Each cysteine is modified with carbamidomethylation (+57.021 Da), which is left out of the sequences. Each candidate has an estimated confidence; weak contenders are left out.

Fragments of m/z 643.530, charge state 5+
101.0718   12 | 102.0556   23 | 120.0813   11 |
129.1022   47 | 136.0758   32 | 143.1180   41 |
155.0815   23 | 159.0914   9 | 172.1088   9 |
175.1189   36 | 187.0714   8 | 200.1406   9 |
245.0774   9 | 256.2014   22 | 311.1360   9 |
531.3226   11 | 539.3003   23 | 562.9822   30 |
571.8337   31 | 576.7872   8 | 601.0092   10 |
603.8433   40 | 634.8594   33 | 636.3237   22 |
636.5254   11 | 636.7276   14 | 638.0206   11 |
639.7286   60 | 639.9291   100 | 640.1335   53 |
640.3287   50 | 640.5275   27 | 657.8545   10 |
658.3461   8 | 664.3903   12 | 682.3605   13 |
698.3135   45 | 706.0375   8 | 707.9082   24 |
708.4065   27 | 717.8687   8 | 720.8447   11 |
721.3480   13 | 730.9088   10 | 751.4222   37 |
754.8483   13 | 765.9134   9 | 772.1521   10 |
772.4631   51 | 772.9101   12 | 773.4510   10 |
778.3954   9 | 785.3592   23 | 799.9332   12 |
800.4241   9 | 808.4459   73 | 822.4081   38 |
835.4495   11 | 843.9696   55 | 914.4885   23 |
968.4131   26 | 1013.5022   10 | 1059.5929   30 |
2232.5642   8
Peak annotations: {"y1": 175.1189, "y10++": 571.8337, "y12++": 664.3903, "y13++": 707.9082, "y14++": 751.4222, "y15++": 808.4459, "y15+++": 539.3003, "y16++": 843.9696, "y16+++": 562.9822, "b28+++": 1013.5022, "y15-NH3++": 799.9332, "y16-NH3++": 835.4495, "b3-NH3": 311.1360, "b8-NH3": 968.4131, "b12-H2O++": 698.3135, "b13-H2O++": 754.8483, "a1": 101.0718, "a2": 172.1088, "prec-H2O^5": 639.7286, "prec-NH3^5": 639.9291, "internal AD": 187.0714, "internal DE": 245.0774, "imm(E)": 102.0556, "prec-NH3^5 isotope": 640.1335, "prec-NH3^5 2nd isotope": 640.3287, "prec-NH3^5 3rd isotope": 640.5275, "y13++ isotope": 708.4065}
Proposed sequence: QAQQERDELADEIANSSGKGALALEEKRR isolated at M+1 (60%) or Q(deam)AQQERDELADEIANSSGKGALALEEKRR (15%) or QAQ(deam)QERDELADEIANSSGKGALALEEKRR (5%) or QAQQ(deam)ERDELADEIANSSGKGALALEEKRR (5%)
Neutral mass: 3212.614 Da (M+1 peak)

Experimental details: The biological source of the sample is Homo sapiens. The protease here was trypsin. Fragmentation = HCD.